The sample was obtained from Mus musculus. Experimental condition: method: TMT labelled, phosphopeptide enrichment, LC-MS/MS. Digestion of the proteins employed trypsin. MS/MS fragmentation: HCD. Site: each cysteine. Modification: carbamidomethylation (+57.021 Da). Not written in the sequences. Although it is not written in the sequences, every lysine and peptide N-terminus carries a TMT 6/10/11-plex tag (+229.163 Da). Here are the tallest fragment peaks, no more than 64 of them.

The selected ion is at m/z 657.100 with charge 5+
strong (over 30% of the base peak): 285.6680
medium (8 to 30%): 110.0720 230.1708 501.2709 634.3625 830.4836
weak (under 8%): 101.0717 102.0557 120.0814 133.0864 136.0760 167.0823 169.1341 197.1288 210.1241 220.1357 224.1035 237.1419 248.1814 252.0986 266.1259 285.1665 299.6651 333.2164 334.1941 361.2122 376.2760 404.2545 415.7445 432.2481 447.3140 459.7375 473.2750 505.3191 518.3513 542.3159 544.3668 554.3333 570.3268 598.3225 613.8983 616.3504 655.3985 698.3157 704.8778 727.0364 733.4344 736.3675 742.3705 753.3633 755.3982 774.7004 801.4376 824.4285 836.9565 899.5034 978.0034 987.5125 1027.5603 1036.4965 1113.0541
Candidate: MAS(+79.97)PPPS(+79.97)GPPSAAHTPFHQS(+79.97)PVEEK (0.50); else MAS(+79.97)PPPSGPPS(+79.97)AAHTPFHQS(+79.97)PVEEK (0.30); else MAS(+79.97)PPPSGPPSAAHT(+79.97)PFHQS(+79.97)PVEEK (0.15)
The peaks do not settle the modification site.
Marked peaks for the leading candidate:
376.2760  y1
505.3191  y2
634.3625  y3
733.4344  y4
830.4836  y5
415.7445  y5++
361.2122  b1
432.2481  b2
616.3504  y3-H2O
899.5034  y6-H3PO4
1027.5603  y7-H3PO4
704.8778  y10-H3PO4++
755.3982  y11-H3PO4++
501.2709  b3-H3PO4
598.3225  b4-H3PO4
333.2164  a1
404.2545  a2
101.0717  imm Q
102.0557  imm E
110.0720  imm H
120.0814  imm F
230.1708  intact tag